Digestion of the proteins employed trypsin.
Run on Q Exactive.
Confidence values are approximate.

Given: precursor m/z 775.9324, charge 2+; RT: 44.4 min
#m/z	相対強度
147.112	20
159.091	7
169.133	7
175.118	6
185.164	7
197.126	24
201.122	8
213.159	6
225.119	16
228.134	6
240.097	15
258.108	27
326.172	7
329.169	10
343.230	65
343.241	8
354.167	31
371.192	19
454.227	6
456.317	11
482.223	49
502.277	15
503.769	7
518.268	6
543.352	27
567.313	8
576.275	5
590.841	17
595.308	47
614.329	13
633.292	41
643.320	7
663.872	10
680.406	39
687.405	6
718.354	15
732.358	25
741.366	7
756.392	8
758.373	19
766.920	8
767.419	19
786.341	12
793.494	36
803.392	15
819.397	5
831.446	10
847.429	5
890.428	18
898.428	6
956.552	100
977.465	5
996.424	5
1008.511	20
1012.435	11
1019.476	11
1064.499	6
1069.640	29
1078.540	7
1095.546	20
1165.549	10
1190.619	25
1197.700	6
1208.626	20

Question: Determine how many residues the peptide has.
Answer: Number of residues: 13.

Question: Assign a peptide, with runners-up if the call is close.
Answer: (pyro)-QIEQIYLHSLPVK 99%

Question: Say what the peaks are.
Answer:
  147.112 y1
  197.126 a2
  201.122 int SL
  225.119 b2
  240.097 int EQ-H2O
  258.108 int EQ
  326.172 a3
  343.230 y3
  354.167 b3
  371.192 int IEQ
  454.227 a4
  456.317 y4
  482.223 b4
  543.352 y5
  567.313 a5
  590.841 y10-NH3²⁺
  595.308 b5
  663.872 y11²⁺
  680.406 y6
  758.373 b6
  766.920 precursor-H2O²⁺
  767.419 precursor-NH3²⁺
  793.494 y7
  956.552 y8
  1008.511 b8
  1069.640 y9
  1095.546 b9
  1190.619 b10-H2O
  1197.700 y10
  1208.626 b10

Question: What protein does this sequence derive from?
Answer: Small ribosomal subunit protein uS5x (RPS2C, P49688), residues 71 to 83; the same sequence is also encoded elsewhere (other genes: 2).